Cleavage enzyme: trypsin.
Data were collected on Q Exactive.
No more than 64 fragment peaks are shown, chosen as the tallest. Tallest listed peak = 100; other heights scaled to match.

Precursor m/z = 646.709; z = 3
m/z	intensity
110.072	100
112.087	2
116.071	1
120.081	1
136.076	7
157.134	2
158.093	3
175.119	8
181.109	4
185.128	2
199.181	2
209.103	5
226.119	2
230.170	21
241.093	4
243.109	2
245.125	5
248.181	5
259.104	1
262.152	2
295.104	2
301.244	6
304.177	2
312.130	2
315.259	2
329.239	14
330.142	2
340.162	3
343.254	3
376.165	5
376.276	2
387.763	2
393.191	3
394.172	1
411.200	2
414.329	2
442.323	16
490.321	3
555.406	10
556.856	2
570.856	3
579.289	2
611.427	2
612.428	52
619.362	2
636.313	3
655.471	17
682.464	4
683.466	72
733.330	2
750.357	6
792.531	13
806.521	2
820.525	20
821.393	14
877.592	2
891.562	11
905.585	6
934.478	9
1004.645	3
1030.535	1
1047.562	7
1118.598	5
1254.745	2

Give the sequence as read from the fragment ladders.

The neutral mass of the precursor (m/z 646.709, 3+) is 1937.105 Da.

Reading the y ions from the C-terminus, with water plus a proton (19.018) as the start:
y1 175.119: +156.101 = R
y2 262.152: +87.033 = S
y3 393.191: +131.039 = M
y 579.289: +186.098 = tentatively W, or S + V, order unknown
y 636.313: +57.024 = G
y 750.357: +114.044 = N
y 821.393: +71.036 = A
y 934.478: +113.085 = L/I
y 1047.562: +113.084 = L/I
y 1118.598: +71.036 = A
From the final y ion to the full peptide (MH+): 819.51 = an unresolved gap

b series from the N-terminal end, starting value H+ (1.007):
b1 329.239: +328.232 = V with the terminal +229.16
b2 442.323: +113.084 = L/I
b3 555.406: +113.083 = L/I
b4 612.428: +57.022 = G
b5 683.466: +71.038 = A
b6 820.525: +137.059 = H
b7 891.562: +71.037 = A
b8 1004.645: +113.083 = L/I

From these steps alone: [TMT6plex]-VLLGAHALLANG{186.098}MSR. L is written for L/I.

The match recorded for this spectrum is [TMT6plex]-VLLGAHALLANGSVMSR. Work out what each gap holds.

Gap 186.098 -> SV (186.100)
Peptide mass: 1937.108 Da (calculated).

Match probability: 99%
Peak annotations: H immonium at 110.072 | b5 at 683.466 | b4 at 612.428 | whole tag at 230.170 | b6 at 820.525 | a5 at 655.471 | b2 at 442.323 | b1 at 329.239 | y8 at 821.393 | a6 at 792.531 | b7 at 891.562 | b3 at 555.406 | y9 at 934.478 | y1 at 175.119 | y10 at 1047.562 | a1 at 301.244 | y7 at 750.357 | y2-NH3 at 245.125 | y11 at 1118.598 | int AH at 209.103 | y3-NH3 at 376.165 | int NGS-H2O at 241.093 | int AH-CO at 181.109 | y6 at 636.313 | y1-NH3 at 158.093 | y3 at 393.191 | b8 at 1004.645 | int AL at 185.128 | y7-NH3 at 733.330 | y2 at 262.152 | a2 at 414.329 | y8^2 at 411.200 | int AL-CO at 157.134 | R-NH3 immonium at 112.087 | y5 at 579.289 | int ANG at 243.109 | int ANGS at 330.142 | y10-NH3 at 1030.535 | int NGS at 259.104